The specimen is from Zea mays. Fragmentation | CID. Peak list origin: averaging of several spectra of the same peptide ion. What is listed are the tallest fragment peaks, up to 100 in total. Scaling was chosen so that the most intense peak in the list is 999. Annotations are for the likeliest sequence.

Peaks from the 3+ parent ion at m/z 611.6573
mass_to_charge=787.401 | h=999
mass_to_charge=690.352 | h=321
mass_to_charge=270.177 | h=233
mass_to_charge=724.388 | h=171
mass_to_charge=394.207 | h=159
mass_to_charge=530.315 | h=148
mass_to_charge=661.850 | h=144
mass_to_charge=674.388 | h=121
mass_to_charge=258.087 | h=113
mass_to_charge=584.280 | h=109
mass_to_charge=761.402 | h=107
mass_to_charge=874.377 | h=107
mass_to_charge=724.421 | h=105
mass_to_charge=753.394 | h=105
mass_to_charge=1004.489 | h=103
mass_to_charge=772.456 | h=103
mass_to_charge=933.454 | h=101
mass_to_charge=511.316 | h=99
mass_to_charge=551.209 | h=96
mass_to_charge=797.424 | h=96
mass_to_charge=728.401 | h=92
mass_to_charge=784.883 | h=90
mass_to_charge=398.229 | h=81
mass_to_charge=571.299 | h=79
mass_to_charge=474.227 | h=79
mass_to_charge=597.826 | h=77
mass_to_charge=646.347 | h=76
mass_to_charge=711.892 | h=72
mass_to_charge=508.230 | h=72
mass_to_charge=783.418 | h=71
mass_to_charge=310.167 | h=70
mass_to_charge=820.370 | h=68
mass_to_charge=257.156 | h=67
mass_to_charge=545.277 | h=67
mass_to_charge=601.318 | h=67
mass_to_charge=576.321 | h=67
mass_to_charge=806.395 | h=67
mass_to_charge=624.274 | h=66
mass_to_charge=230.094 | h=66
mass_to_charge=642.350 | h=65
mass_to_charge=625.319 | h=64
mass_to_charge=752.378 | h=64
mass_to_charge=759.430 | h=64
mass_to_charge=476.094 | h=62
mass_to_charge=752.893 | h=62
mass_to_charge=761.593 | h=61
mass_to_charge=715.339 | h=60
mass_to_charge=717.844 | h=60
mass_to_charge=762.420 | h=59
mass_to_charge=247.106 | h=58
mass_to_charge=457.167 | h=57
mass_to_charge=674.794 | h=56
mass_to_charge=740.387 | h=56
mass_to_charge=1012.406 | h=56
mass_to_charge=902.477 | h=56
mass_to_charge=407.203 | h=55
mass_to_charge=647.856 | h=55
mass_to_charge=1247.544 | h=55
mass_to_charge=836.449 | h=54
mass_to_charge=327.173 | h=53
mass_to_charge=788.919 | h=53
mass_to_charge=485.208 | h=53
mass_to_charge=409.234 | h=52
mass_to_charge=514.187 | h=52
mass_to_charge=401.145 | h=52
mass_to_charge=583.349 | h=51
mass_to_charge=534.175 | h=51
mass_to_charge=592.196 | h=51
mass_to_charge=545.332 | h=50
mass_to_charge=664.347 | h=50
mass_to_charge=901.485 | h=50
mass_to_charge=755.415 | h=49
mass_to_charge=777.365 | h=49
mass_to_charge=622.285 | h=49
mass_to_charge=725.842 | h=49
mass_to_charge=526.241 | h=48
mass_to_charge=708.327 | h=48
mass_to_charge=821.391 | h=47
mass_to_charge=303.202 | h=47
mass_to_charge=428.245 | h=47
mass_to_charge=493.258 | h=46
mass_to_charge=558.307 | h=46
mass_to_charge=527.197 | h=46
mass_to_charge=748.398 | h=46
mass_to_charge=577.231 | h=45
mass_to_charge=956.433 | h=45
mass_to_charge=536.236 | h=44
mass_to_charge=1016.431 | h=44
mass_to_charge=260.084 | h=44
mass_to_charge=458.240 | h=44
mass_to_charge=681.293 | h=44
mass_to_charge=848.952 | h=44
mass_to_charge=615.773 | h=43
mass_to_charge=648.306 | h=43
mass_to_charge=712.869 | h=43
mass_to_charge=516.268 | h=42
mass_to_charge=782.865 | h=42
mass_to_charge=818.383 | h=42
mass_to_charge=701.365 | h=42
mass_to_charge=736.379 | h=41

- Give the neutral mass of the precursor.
  It comes to 1831.950 Da, via (m/z − 1.00728) × 3.

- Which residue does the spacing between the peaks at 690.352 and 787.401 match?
  The interval measures 97.049 and matches proline (P), residue mass 97.053.

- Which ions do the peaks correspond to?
  m/z 787.401: y_7
m/z 690.352: y_6
m/z 270.177: b_3
m/z 394.207: y_7 2+
m/z 530.315: y_5
m/z 674.388: b_6
m/z 584.280: PC(+57.02)INV internal
m/z 761.402: b_7
m/z 933.454: b_9
m/z 511.316: b_5
m/z 257.156: y_5-NH3 2+
m/z 485.208: PC(+57.02)IN internal
m/z 725.842: y_13 2+
m/z 303.202: y_3
m/z 260.084: SGD internal

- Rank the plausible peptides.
  1. GIVLQYSGDLPC(+57.02)INVGK - near certain

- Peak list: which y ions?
  y3, y5, y6, y7 and y13.

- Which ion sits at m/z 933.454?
  The m/z 933.454 peak is b_9, meaning the first 9 residues (GIVLQYSGD), charge 1+.

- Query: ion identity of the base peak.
  The ion y_7 accounts for m/z 787.401: the last 7 residues (PCINVGK), charge 1+.

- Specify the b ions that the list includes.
  b3, b5, b6, b7 and b9.